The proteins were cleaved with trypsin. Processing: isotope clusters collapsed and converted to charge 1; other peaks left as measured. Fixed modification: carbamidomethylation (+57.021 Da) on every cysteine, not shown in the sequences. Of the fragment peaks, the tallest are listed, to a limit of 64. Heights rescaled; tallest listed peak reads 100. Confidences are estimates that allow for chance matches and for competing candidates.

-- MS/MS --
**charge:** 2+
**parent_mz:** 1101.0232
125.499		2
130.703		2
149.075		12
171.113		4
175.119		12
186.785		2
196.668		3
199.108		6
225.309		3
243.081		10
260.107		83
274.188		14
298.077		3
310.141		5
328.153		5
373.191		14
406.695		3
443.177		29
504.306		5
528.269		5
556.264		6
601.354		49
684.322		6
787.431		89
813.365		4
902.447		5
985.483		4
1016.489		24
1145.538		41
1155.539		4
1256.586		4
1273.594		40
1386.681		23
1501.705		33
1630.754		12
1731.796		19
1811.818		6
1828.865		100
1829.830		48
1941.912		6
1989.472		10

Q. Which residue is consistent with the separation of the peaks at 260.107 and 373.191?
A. Gap: 113.084 | Match: leucine or isoleucine (L/I) | Residue mass: 113.084

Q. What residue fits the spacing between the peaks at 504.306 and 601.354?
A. The residue matching the gap of 97.048 is proline (P), residue mass 97.053.

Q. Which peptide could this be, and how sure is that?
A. MQLPTEDLQENDWPMVVR
P(correct): 0.99

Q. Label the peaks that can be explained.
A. 1828.865 = y15, 787.431 = y6, 260.107 = b2, 601.354 = y5, 1145.538 = y9, 1273.594 = y10, 1501.705 = y12, 443.177 = int. PTED, 1016.489 = y8, 1386.681 = y11, 1731.796 = y14, 373.191 = b3, 274.188 = y2, 175.119 = y1, 1630.754 = y13, 243.081 = b2-NH3, 1811.818 = y15-NH3, 684.322 = int. PTEDLQ, 1941.912 = y16, 199.108 = int. PT, 556.264 = int. PTEDL, 504.306 = y4, 902.447 = y7, 310.141 = int. PTE-H2O, 328.153 = int. PTE, 1256.586 = y10-NH3, 171.113 = int. PT-CO

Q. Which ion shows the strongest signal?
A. Assignment for m/z 1828.865: y15, i.e. the last 15 residues (PTEDLQENDWPMVVR), charge 1+.

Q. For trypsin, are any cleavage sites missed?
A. No missed sites.

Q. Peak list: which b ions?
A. b2 and b3.